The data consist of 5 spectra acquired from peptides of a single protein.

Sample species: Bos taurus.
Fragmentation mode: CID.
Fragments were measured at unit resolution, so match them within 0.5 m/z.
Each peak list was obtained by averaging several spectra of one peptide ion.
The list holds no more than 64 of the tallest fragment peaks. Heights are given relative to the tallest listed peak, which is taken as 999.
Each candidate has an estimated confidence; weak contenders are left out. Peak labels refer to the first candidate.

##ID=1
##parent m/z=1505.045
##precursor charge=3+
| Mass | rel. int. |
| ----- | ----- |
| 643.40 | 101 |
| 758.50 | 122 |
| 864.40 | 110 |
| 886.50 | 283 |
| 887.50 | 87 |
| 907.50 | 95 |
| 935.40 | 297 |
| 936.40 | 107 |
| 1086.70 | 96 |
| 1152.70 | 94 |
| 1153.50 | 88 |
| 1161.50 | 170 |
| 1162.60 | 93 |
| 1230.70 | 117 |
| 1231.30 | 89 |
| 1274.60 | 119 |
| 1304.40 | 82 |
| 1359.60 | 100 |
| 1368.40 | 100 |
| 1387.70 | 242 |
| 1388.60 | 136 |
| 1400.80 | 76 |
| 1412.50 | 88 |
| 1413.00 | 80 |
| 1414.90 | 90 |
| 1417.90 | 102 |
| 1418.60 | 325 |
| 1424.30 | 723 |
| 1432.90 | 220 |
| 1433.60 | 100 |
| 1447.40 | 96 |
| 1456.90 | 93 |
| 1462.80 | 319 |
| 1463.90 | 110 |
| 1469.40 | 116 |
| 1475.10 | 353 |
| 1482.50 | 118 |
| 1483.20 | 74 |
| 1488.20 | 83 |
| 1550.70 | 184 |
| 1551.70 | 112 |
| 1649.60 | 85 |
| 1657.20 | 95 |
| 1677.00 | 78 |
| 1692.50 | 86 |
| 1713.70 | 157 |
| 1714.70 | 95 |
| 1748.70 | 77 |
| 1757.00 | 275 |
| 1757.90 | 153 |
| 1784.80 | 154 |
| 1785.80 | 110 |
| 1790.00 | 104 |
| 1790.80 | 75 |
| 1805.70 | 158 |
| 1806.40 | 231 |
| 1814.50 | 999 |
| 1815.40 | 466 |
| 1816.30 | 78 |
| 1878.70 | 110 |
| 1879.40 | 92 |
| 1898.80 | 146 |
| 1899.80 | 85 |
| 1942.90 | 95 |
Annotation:
758.50,y7
864.40,b6
886.50,y8
887.50,y8 isotope
935.40,b7
936.40,b7 isotope
1152.70,b18++
1161.50,b9
1230.70,b20++
1274.60,b10
1304.40,b21++
1368.40,b22++
1387.70,b11
1388.60,b11 isotope
1400.80,y24++
1424.30,b35+++ or b23-NH3++
1432.90,b23++
1482.50,y25++
1550.70,b12
1551.70,b12 isotope
1649.60,y14
1657.20,b26++
1677.00,y28++
1692.50,b27++
1713.70,b13
1714.70,b13 isotope
1748.70,b28-NH3++
1757.00,b28++
1784.80,b14
1785.80,b14 isotope
1790.00,y30++
1814.50,b29++
1878.70,b30++
1898.80,b15
1899.80,b15 isotope
Sequence: RHPYFYAPELLYYANKYNGVFQEC[+57.0215]C[+57.0215]QAEDKGAC[+57.0215]LLPK
Chance of being right: 99%

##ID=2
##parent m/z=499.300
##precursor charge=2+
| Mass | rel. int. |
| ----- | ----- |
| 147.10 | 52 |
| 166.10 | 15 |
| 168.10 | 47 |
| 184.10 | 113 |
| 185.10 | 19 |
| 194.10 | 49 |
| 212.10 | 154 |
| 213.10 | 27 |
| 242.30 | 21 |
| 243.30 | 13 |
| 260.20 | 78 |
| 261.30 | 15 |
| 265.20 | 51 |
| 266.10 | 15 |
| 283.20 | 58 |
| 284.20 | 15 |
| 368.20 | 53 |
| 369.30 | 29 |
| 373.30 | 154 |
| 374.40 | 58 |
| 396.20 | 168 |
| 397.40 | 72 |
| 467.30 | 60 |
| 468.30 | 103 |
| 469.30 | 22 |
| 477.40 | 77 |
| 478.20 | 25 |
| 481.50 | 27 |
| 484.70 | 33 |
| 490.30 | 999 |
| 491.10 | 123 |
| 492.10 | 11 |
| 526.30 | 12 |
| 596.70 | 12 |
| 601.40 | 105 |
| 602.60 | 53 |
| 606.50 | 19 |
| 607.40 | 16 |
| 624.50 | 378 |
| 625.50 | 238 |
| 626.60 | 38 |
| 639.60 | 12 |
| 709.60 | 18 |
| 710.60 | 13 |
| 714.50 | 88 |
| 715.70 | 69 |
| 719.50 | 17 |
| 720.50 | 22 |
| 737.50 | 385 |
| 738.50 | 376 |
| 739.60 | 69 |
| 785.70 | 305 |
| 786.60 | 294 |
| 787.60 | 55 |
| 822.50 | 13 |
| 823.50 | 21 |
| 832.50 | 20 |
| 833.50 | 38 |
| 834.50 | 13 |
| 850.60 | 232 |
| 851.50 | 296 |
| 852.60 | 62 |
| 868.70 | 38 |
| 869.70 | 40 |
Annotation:
147.10,y1
213.10,b2
242.30,y2-H2O
260.20,y2
373.30,y3
468.30,a5
490.30,parent-H2O++
601.40,y5
602.60,y5 isotope
714.50,y6
720.50,b7-H2O
785.70,y7
823.50,a8
833.50,b8-H2O
851.50,b8
852.60,b8 isotope
Sequence: Q[-17.0265]TALVELLK
Chance of being right: 99%

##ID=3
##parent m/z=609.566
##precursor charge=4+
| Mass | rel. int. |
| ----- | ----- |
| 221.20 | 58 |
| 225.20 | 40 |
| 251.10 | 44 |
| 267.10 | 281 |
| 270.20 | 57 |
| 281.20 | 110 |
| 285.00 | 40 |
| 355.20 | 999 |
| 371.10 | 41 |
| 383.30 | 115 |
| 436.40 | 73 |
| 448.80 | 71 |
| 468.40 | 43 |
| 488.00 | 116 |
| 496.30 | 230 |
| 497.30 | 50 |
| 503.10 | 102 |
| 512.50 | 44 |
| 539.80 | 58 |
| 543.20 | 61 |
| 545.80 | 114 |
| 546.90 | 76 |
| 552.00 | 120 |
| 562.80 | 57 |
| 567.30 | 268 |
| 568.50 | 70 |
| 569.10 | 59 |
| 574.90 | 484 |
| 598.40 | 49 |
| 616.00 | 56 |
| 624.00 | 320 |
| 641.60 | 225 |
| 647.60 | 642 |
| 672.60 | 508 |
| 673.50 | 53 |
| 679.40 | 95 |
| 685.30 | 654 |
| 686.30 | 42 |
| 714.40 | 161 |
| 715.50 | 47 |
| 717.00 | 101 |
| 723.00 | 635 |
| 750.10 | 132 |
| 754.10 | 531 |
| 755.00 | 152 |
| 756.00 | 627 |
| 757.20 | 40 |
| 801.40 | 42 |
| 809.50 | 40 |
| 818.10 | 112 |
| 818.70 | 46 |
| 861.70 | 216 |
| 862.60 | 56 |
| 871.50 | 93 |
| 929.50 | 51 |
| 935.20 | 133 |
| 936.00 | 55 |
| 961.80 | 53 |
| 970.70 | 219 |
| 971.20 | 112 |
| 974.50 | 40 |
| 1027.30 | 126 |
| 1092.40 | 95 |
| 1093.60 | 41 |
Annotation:
270.20,b3
355.20,a4
383.30,b4 or y3
496.30,b5
497.30,b5 isotope
503.10,y12+++
545.80,y13+++
552.00,y9++
567.30,b6
574.90,y14+++
624.00,y15+++
647.60,y16+++
672.60,y11++
685.30,y17+++
714.40,b7
715.50,b7 isotope
723.00,y18+++
754.10,y12++
756.00,y19+++
801.40,b8
818.10,y13++
861.70,y14++
871.50,y7
929.50,b9
935.20,y15++
970.70,y16++
974.50,y8
1027.30,y17++ or b18++
Sequence: GLVLIAFSQYLQQCPFDEHVK
Chance of being right: 99%

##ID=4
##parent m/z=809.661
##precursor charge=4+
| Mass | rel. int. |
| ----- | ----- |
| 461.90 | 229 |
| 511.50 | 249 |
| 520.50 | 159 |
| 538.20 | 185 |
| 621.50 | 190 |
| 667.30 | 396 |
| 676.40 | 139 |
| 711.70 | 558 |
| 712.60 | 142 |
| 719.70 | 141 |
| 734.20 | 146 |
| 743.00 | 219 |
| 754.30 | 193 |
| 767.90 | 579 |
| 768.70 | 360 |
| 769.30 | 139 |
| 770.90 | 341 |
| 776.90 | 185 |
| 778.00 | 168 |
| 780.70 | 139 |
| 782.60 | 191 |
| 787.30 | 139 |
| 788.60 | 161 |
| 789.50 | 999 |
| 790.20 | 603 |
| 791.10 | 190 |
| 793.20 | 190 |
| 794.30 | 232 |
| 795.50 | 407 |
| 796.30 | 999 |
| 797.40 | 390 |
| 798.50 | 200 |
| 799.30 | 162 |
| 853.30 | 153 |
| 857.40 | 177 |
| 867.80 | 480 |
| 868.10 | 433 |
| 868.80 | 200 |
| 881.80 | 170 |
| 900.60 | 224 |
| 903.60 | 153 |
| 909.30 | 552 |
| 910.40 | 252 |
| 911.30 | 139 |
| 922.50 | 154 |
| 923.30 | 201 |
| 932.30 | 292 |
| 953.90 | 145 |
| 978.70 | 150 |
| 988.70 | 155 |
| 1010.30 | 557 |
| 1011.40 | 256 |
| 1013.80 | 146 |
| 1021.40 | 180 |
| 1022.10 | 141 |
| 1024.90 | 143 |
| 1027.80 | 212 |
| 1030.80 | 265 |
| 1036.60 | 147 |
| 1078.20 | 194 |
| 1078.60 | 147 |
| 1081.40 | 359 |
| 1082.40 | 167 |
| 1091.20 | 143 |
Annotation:
538.20,y4
667.30,y5
711.70,b12++
754.30,b6
767.90,b13++
796.30,y6
797.40,y6 isotope
853.30,b7
867.80,b15++
909.30,y7
910.40,y7 isotope
932.30,b16++
1010.30,y8
1011.40,y8 isotope
1013.80,b17++
1078.20,b18++
1081.40,y9
1082.40,y9 isotope
Sequence: RHPEYAVSVLLRLAKEYEATLEEC[+57.0215]C[+57.0215]AK
Chance of being right: 99%

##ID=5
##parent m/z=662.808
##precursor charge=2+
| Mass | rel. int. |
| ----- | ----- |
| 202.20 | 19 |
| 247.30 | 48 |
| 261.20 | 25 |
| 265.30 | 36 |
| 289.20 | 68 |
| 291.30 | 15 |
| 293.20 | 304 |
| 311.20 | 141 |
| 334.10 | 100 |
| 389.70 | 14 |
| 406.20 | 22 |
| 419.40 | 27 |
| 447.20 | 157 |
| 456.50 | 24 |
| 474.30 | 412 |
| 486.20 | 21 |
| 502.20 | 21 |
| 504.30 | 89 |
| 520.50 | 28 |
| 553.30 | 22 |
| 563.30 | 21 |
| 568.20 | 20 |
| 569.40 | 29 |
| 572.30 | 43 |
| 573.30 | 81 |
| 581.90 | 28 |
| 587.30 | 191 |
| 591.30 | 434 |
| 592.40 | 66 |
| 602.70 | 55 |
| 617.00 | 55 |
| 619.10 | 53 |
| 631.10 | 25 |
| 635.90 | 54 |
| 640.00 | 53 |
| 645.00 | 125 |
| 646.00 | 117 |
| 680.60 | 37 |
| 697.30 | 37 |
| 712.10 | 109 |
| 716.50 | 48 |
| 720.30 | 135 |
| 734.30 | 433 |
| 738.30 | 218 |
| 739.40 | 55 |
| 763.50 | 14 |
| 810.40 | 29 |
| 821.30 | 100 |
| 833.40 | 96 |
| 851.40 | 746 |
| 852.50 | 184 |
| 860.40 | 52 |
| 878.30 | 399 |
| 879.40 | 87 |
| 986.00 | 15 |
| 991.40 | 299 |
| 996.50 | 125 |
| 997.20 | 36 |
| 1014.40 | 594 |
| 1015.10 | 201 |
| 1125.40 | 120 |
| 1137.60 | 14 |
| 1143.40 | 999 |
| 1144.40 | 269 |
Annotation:
311.20,y2
334.10,b3
447.20,b4
474.30,y3
486.20,b5-H2O
504.30,b5
563.30,a6
573.30,b6-H2O
587.30,y4
591.30,b6
592.40,b6 isotope
720.30,b7-H2O
734.30,y5
738.30,b7
739.40,b7 isotope
821.30,y6
833.40,b8-H2O
851.40,b8
852.50,b8 isotope
860.40,y7-H2O
878.30,y7
879.40,y7 isotope
991.40,y8
996.50,b9-H2O
1014.40,b9
1125.40,b10-H2O
1143.40,b10
1144.40,b10 isotope
Sequence: DAFLGSFLYEY
Chance of being right: 99%

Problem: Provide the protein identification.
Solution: Albumin (ALB, P02769).

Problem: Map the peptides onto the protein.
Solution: GLVLIAFSQYLQQCPFDEHVK (45-65), RHPYFYAPELLYYANKYNGVFQECCQAEDKGACLLPK (168-204), DAFLGSFLYEY (347-357), RHPEYAVSVLLRLAKEYEATLEECCAK (360-386), QTALVELLK (549-557).

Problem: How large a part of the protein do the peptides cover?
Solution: 105 of 607 amino acid residues (17%).